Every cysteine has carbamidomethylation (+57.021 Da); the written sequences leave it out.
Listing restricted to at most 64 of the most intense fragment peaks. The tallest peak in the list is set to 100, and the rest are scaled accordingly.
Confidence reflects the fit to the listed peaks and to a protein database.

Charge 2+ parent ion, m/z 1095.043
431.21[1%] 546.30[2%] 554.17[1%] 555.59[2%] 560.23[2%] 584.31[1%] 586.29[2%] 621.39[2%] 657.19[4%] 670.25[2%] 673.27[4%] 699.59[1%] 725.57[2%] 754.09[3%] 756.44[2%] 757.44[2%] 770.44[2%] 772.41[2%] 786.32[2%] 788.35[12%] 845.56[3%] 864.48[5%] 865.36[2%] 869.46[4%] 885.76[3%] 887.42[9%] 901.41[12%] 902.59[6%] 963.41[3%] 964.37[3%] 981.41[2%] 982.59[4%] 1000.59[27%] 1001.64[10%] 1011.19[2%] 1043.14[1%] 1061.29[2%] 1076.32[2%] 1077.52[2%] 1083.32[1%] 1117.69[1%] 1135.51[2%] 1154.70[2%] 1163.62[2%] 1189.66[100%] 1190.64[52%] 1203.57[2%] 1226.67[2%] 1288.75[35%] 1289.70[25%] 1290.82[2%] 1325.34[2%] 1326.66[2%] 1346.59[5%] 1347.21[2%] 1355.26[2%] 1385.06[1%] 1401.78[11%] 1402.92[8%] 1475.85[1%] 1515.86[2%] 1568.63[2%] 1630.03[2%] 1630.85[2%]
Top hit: MAEDIDLIVPEVNEPTFTR, firm
Mods: none
Observed mass: 2188.071 Da
Ions assigned: 1189.66 (y10), 1190.64 (y10 isotope), 1288.75 (y11), 1000.59 (b9), 1289.70 (y11 isotope), 901.41 (b8), 788.35 (b7), 1401.78 (y12), 1001.64 (b9 isotope), 1402.92 (y12 isotope), 902.59 (b8 isotope), 864.48 (y7), 982.59 (b9-H2O), 657.19 (b6-H2O), 963.41 (y8), 621.39 (y5), 560.23 (b5), 865.36 (y7 isotope), 1226.67 (b11)

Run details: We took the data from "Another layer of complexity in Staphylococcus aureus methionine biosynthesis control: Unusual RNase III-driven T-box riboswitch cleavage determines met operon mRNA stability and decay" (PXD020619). Sample origin: Staphylococcus aureus subsp. aureus str. Newman. Sample details: strain: Newman; material: cells; medium: chemically defined medium without methionine; treatment: methionine addition after methionine deprivation; dose: 10 mM methionine. Peptides were produced with trypsin as the protease. MS2 resolution: low (0.5 m/z tolerance).